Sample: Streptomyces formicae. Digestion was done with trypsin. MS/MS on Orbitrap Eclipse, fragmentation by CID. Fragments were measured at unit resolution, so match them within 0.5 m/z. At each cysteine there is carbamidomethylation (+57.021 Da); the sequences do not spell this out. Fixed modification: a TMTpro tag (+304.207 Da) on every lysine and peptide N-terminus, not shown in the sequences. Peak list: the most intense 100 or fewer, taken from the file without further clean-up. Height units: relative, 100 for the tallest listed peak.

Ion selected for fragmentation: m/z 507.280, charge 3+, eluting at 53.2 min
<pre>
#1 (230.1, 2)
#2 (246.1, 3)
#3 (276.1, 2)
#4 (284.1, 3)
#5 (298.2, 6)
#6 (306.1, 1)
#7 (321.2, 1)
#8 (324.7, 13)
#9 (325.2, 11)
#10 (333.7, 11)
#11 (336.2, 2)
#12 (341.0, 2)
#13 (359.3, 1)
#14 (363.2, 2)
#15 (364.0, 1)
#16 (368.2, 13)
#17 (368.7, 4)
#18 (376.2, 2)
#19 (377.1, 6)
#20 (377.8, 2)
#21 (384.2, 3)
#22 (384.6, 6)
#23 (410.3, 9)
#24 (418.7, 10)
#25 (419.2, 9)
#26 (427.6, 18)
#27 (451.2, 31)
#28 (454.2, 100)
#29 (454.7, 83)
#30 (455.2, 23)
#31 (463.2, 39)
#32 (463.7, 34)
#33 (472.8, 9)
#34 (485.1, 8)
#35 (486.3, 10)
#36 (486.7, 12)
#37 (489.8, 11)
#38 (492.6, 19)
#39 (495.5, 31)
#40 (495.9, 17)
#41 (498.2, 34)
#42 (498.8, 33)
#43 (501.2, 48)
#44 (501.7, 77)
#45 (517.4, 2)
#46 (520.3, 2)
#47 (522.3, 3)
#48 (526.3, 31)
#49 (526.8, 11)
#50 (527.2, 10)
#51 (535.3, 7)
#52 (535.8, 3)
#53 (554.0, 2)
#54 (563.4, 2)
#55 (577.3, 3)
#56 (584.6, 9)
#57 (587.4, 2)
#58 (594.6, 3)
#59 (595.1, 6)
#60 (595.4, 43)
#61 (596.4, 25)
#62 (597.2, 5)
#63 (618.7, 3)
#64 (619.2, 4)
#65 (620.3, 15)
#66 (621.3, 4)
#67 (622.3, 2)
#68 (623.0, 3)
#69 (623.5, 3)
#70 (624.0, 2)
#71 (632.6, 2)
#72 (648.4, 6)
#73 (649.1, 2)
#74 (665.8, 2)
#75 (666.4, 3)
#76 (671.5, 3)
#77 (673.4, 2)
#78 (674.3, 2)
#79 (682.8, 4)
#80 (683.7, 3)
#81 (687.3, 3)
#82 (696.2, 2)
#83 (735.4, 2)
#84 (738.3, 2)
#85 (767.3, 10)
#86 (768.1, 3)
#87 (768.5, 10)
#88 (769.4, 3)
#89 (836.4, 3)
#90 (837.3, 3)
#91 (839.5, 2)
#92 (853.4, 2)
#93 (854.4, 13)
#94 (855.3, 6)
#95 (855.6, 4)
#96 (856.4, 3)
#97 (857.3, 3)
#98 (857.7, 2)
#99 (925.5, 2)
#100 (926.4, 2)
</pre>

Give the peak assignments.
y1 (451.2), y3 (595.4), y4 (666.4), y4^2 (333.7), b3 (620.3), b4 (767.3), b5 (854.4), b5^2 (427.6), b6 (925.5), b6^2 (463.7), y4-H2O^2 (324.7), y5-H2O^2 (368.2), b5-H2O^2 (418.7), b6-H2O^2 (454.2), b8-H2O^2 (526.3), parent-H2O^3 (501.7), b3+i (621.3), b5+i (855.3)

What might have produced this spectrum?
  DAEFSASGK, 0.99

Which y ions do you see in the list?
y1, y3 and y4.

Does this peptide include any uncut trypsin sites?
No missed cleavages.

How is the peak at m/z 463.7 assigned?
m/z: 463.7 | Ion: b6^2 | Description: the first 6 residues (DAEFSA), charge 2+

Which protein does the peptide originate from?
DNA topoisomerase 1 (topA, A0ABY3WE57), residues 440 to 448.